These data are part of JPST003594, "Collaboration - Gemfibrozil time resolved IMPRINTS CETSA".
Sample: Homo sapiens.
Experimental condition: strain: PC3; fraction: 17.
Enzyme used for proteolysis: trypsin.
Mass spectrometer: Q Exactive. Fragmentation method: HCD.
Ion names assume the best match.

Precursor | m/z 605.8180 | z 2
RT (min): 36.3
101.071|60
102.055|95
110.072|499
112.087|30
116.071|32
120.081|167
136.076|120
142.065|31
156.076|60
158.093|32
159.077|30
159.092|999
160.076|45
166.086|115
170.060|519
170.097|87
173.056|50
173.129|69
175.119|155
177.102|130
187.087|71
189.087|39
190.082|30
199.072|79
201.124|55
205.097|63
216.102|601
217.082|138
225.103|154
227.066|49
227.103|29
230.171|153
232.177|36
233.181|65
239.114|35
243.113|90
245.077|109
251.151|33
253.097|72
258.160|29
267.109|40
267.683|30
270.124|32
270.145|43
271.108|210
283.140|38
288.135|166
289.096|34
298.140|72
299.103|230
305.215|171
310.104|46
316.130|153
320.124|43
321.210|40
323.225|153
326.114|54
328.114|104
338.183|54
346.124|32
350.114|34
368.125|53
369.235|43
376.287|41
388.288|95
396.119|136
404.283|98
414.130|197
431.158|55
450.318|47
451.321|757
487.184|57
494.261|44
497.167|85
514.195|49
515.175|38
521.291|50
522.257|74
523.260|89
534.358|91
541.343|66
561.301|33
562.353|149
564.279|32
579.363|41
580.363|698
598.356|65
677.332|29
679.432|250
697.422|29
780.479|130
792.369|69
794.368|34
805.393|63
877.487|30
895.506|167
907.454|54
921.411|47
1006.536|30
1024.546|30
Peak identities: 451.321 y1, 580.363 y2, 679.432 y3, 780.479 y4, 895.506 y5, 1024.546 y6, 316.130 b2, 431.158 b3, 562.353 y2-H2O, 1006.536 y6-H2O, 514.195 b4-H2O, 288.135 a2, 328.114 int. EDT-H2O, 346.124 int. EDT, 102.055 immonium E, 159.092 immonium W, 305.215 cleaved tag
Best match: WEDTVEK[+304.2071]
Match probability: 99%
Modifications: a TMTpro tag on K7 | Formula: C48[13C]7H84N10[15N]2O18 | Calculated mass: 1209.6202 Da | Precursor error: +1.0 ppm | Matched intensity: 36% | Backbone bonds with an ion: 6 of 6 | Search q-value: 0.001 | Taxon: Homo sapiens | Observed mass: 1209.621 Da